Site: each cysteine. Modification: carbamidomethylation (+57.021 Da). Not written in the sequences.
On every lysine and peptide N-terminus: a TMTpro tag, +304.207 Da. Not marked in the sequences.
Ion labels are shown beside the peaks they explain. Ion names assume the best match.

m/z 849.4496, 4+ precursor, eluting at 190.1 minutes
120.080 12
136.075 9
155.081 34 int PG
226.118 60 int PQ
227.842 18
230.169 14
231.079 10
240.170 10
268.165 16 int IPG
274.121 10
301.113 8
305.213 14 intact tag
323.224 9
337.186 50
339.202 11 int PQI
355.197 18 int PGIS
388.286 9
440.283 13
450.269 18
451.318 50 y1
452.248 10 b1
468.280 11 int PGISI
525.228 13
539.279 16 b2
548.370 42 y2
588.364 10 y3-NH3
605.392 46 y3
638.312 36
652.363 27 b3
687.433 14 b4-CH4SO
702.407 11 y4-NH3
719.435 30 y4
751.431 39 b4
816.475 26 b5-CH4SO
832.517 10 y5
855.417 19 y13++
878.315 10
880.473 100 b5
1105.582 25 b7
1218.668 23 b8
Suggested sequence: M[Oxidation]SLVEPQIPGISIPTDTSNM[Oxidation]DLNGPK
Probability correct: 0.99
Next best: -
Mods: oxidation on M1 and oxidation on M20
Elemental formula: C134[13C]14H246N32[15N]4O49S2
Calculated mass: 3393.7657 Da
Intensity explained: 73%
Protein's organism: Homo sapiens
Order taken from the database: P6-Q7, P9-I13, P14-D21

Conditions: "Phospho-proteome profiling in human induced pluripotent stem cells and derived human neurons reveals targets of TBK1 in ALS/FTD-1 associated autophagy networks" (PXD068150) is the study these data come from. This one is from Homo sapiens. Enzymatic digestion was performed using trypsin. MS2 fragmentation method: HCD.